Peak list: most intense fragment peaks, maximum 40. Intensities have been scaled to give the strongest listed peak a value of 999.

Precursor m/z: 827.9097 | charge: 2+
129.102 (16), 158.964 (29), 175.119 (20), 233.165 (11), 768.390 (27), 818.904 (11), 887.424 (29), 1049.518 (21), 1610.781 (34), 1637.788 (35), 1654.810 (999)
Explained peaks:
175.119: y1
233.165: a2
768.390: b6
818.904: precursor-18^2
887.424: y7
1654.810: precursor
Plausible peptides:
1. FIKIEDETFSTFR and a sodium ion in place of a proton (+21.982 Da), position not fixed by the fragments, weak, 40%
Observed mass: 1653.805 Da

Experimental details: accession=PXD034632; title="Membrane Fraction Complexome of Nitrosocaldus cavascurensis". The biological material was derived from Candidatus Nitrosocaldus cavascurensis. Digestion protease: trypsin. Mass spectrometer used: Q Exactive HF. Peaks come from MaxQuant's processed lists, in which most multiply charged fragments are given as 1+.